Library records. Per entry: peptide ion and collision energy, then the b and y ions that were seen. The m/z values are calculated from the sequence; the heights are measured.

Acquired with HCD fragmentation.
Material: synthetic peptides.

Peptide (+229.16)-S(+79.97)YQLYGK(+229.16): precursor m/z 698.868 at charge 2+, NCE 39
  376.276:47 [y1]
  397.169:29 [b1]
  433.297:100 [y2]
  596.361:85 [y3]
  688.290:11 [b3]
  709.445:45 [y4]
  801.375:4 [b4]
  837.503:13 [y5]
  1000.567:13 [y6]

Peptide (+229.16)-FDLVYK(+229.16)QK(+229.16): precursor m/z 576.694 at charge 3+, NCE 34
  376.276:15 [y1]
  377.239:16 [b1]
  431.300:8 [y3++]
  492.266:55 [b2]
  504.334:18 [y2]
  512.831:31 [y4++]
  562.366:22 [y5++]
  605.350:17 [b3]
  612.873:21 [b6++]
  618.908:100 [y6++]
  676.421:34 [y7++]
  676.903:38 [b7++]
  704.418:14 [b4]
  861.592:4 [y3]
  867.481:6 [b5]
  1024.656:5 [y4]

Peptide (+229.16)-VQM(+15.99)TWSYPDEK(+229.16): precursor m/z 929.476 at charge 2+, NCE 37
  329.239:53 [b1]
  376.276:37 [y1]
  457.297:49 [b2]
  505.318:79 [y2]
  604.333:6 [b3]
  620.345:5 [y3]
  705.380:5 [b4]
  717.398:100 [y4]
  880.461:26 [y5]
  891.460:3 [b5]
  967.493:24 [y6]
  978.492:5 [b6]
  1141.555:1 [b7]
  1153.573:21 [y7]
  1254.620:7 [y8]

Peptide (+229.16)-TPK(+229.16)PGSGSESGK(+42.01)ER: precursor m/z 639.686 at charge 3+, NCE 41
  175.119:40 [y1]
  331.218:56 [b1]
  393.268:26 [b3++]
  474.267:3 [y3]
  513.821:6 [b6++]
  531.289:7 [y4]
  542.332:4 [b7++]
  566.765:7 [y11++]
  585.848:7 [b8++]
  618.321:26 [y5]
  650.369:17 [b9++]
  693.885:8 [b10++]
  722.396:10 [b11++]
  745.394:9 [y12++]
  747.363:5 [y6]
  793.920:100 [y13++]
  807.449:10 [b12++]
  834.395:4 [y7]
  871.970:10 [b13++]
  891.417:11 [y8]
  978.449:7 [y9]
  1035.470:10 [y10]
  1132.523:82 [y11]

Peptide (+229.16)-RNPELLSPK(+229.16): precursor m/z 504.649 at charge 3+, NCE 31
  193.639:3 [b1++]
  237.168:38 [y2++]
  250.661:26 [b2++]
  280.684:13 [y3++]
  299.187:2 [b3++]
  363.708:57 [b4++]
  376.276:32 [y1]
  386.271:3 [b1]
  420.250:40 [b5++]
  473.328:100 [y2]
  476.793:54 [b6++]
  500.314:4 [b2]
  506.816:7 [y7++]
  520.309:58 [b7++]
  560.361:54 [y3]
  568.835:2 [b8++]
  673.445:22 [y4]
  726.410:9 [b4]
  786.529:15 [y5]
  839.494:13 [b5]
  952.578:10 [b6]
  1012.624:14 [y7]
  1039.610:10 [b7]

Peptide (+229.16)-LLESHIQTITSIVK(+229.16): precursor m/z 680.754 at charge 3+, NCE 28
  343.254:2 [b1]
  376.276:40 [y1]
  405.240:55 [b5++]
  456.338:1 [b2]
  461.782:35 [b6++]
  475.344:95 [y2]
  525.811:85 [b7++]
  559.853:4 [y8++]
  576.335:83 [b8++]
  585.381:13 [b3]
  588.428:30 [y3]
  616.395:2 [y9++]
  632.877:47 [b9++]
  672.413:9 [b4]
  675.460:64 [y4]
  683.401:41 [b10++]
  684.924:1 [y10++]
  726.917:14 [b11++]
  728.440:8 [y11++]
  776.508:100 [y5]
  783.459:8 [b12++]
  809.472:20 [b5]
  832.993:7 [b13++]
  889.592:19 [y6]
  922.556:12 [b6]
  990.640:23 [y7]
  1050.615:2 [b7]
  1118.698:13 [y8]
  1231.782:1 [y9]

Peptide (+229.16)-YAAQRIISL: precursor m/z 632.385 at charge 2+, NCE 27
  132.102:3 [y1]
  219.134:30 [y2]
  332.218:4 [y3]
  365.235:10 [y6++]
  393.234:47 [b1]
  410.237:57 [b5++]
  464.271:21 [b2]
  466.779:19 [b6++]
  523.321:100 [b7++]
  535.308:14 [b3]
  566.837:67 [b8++]
  601.403:6 [y5]
  663.366:7 [b4]
  800.499:14 [y7]
  871.536:30 [y8]

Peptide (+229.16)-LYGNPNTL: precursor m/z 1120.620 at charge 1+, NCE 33
  343.254:36 [b1]
  444.245:11 [y4]
  506.318:29 [b2]
  558.288:1 [y5]
  563.339:27 [b3]
  677.382:100 [b4]
  774.435:9 [b5]
  778.373:2 [y7]
  888.478:17 [b6]
  989.525:9 [b7]

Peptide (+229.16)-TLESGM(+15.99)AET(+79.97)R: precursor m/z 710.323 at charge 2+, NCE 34
  175.119:100 [y1]
  331.218:41 [b1]
  356.133:11 [y2]
  444.302:27 [b2]
  573.345:64 [b3]
  660.377:14 [b4]
  717.398:31 [b5]
  864.433:19 [b6]
  935.471:19 [b7]
  1064.513:42 [b8]

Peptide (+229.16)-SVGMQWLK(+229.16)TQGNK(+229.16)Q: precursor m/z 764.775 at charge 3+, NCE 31
  317.202:20 [b1]
  416.271:20 [b2]
  631.385:40 [y7++]
  675.399:40 [y4]
  687.927:20 [y8++]
  694.910:100 [b8++]
  732.391:40 [b5]
  745.434:40 [b9++]
  780.967:20 [y9++]
  803.457:20 [y5]
  809.463:40 [b10++]
  904.505:40 [y6]
  939.027:40 [y12++]
  988.561:20 [y13++]